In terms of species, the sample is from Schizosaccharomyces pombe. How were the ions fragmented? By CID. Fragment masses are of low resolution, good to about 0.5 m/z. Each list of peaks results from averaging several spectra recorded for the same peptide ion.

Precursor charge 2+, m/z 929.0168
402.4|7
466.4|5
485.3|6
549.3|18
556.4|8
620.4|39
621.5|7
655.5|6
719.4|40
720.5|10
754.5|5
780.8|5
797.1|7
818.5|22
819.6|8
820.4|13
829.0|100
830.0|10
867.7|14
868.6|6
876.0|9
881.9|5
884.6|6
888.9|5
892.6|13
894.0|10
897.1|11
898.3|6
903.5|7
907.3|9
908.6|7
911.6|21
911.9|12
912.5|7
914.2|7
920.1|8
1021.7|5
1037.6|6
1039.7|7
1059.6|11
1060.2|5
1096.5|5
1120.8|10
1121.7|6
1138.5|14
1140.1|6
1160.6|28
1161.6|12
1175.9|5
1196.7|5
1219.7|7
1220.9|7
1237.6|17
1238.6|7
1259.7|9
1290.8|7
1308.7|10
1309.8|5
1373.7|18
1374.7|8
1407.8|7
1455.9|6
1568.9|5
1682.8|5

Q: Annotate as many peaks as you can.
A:
y15^2: 829.0
y6: 719.4
y5: 620.4
y10: 1160.6
y7: 818.5
y12: 1373.7
y4: 549.3
b12: 1237.6
b11: 1138.5
y10 iso1: 1161.6
y9: 1059.6
b13: 1308.7
y6 iso1: 720.5
y11: 1259.7
y12 iso1: 1374.7
y7 iso1: 819.6
precursor-H2O^2: 920.1
b10: 1039.7
b12 iso1: 1238.6
y5 iso1: 621.5
b13-H2O: 1290.8
b12-H2O: 1219.7
b9-H2O: 908.6
b10-H2O: 1021.7
b15: 1568.9
b13 iso1: 1309.8
b16: 1682.8

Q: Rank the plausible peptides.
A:
  LSPSVNVTQLVVAM[Oxidation]LNR	almost certain

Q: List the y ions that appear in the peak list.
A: y4, y5, y6, y7, y9, y10, y11, y12 and y15.

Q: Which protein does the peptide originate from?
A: Vacuolar protein sorting-associated protein 35 (vps35, O74552), residues 289 to 305.